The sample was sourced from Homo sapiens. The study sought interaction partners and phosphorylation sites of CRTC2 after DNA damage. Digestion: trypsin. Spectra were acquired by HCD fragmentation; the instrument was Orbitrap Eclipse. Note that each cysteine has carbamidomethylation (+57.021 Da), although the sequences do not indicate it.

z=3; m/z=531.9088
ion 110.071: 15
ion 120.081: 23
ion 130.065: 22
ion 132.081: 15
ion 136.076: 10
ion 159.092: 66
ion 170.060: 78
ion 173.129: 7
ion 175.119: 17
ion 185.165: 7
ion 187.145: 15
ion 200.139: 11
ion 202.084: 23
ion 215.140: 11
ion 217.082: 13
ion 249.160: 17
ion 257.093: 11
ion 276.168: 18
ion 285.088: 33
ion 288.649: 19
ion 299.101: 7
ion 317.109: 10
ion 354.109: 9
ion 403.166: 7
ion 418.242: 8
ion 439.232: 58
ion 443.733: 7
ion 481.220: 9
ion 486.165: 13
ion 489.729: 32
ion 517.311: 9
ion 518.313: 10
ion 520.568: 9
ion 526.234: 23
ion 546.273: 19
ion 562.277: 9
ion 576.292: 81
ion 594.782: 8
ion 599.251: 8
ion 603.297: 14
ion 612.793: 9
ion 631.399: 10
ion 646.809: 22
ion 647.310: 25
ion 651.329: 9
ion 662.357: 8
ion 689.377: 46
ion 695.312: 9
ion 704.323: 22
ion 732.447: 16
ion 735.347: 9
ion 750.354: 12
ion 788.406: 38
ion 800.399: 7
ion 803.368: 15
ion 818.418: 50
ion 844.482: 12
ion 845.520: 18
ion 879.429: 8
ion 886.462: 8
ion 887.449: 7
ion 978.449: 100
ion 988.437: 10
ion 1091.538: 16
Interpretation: WDSNICELHYTR
Conf.: very high, 99%
Also possible: nothing close
Molecular formula: C69H100N20O22S; Share of listed intensity explained: 59%; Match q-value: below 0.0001; Protein: E3 ubiquitin-protein ligase RNF213 (RNF213, Q63HN8); Observed mass: 1592.705 Da; Residues whose order the peaks leave open: none
Ions assigned: 110.071 imm(H) | 136.076 imm(Y) | 159.092 imm(W) | 175.119 y1 | 202.084 SN internal | 276.168 y2 | 288.649 y4(2+) | 299.101 DSN-H2O internal | 317.109 DSN internal | 403.166 ICE internal | 439.232 y3 | 481.220 y7-NH3(2+) | 486.165 b4-NH3 | 489.729 y7(2+) | 526.234 precursor-NH3(3+) | 546.273 y8(2+) | 576.292 y4 | 594.782 y9-NH3(2+) | 599.251 b5-NH3 | 603.297 y9(2+) | 646.809 y10(2+) | 647.310 y10(2+) 13C | 689.377 y5 | 695.312 y11-H2O(2+) | 704.323 y11(2+) | 818.418 y6 | 978.449 y7 | 1091.538 y8